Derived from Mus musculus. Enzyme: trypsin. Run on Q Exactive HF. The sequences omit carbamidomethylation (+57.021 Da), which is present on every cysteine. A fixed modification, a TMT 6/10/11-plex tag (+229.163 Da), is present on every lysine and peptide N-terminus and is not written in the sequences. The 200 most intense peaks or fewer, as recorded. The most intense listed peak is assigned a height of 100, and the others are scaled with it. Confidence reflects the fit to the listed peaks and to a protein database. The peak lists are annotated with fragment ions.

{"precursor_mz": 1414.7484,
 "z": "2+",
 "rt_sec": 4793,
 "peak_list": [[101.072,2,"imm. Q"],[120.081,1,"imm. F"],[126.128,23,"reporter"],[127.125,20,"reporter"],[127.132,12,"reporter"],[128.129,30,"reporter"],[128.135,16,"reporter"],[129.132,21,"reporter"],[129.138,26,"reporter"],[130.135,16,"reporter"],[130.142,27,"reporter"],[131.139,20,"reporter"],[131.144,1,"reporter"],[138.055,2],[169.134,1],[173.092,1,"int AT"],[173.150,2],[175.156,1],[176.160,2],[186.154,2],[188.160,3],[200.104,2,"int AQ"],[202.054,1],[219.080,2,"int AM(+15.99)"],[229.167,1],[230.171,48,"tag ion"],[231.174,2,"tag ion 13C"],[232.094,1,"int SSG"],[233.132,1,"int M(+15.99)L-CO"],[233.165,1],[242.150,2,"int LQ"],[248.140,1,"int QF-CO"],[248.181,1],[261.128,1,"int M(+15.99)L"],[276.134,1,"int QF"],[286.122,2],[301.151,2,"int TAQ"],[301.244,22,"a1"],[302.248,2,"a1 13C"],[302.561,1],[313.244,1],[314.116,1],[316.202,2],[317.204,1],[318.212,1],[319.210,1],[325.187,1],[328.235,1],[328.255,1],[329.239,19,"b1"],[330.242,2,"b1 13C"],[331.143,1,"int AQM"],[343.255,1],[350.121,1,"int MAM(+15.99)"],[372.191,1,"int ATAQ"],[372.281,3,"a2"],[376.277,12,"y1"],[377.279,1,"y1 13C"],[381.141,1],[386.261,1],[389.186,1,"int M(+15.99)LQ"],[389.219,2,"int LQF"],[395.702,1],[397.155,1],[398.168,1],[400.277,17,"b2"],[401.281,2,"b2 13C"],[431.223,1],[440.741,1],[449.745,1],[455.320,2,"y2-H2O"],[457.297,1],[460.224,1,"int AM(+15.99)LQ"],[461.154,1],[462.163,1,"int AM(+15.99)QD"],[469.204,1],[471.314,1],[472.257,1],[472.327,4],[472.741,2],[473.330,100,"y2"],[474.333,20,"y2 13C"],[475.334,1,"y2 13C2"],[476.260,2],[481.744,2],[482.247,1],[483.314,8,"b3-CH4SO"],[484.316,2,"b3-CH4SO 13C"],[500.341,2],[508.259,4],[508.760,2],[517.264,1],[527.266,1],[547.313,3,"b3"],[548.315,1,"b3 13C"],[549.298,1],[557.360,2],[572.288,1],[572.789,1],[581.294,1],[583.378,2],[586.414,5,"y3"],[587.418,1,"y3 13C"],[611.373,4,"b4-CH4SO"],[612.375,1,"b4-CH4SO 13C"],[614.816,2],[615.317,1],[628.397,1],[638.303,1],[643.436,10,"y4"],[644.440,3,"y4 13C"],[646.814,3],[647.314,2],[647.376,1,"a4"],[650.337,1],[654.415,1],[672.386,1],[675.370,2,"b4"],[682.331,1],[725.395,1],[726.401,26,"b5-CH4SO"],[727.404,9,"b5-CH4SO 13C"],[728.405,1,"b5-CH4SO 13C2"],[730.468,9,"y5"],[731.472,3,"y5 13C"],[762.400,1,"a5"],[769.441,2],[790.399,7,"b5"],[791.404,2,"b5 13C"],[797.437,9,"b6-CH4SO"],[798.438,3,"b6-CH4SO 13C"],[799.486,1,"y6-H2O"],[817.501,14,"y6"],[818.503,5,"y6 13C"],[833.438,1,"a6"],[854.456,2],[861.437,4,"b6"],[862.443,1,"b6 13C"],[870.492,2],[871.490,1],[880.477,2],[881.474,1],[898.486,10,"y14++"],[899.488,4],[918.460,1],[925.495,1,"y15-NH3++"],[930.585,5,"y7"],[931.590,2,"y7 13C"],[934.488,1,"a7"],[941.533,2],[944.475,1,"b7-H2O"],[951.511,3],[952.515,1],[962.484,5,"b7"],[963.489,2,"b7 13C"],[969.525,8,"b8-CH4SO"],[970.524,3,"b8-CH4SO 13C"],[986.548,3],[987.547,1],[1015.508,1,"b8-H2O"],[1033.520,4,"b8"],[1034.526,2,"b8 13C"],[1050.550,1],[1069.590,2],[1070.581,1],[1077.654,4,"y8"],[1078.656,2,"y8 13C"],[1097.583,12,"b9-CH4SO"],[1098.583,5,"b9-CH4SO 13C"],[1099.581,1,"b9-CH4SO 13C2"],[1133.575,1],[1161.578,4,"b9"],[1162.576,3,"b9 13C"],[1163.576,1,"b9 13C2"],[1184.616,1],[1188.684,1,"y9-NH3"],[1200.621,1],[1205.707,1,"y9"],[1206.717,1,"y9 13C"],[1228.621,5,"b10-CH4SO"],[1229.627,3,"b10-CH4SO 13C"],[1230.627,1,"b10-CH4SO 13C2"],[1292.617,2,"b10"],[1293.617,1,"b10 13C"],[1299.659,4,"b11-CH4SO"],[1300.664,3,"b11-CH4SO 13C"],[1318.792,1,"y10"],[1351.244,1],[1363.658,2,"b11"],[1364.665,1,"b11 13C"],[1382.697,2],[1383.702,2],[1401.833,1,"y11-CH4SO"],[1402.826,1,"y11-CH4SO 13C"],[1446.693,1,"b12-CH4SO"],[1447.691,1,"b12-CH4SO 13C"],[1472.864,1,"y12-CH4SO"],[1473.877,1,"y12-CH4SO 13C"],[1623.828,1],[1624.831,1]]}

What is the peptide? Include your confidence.
VAM(+15.99)QDATAQMAM(+15.99)LQFISSGLPK, 99%

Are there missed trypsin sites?
None.

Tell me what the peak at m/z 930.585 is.
What appears at m/z 930.585 is y7, namely the last 7 residues (ISSGLPK), charge 1+.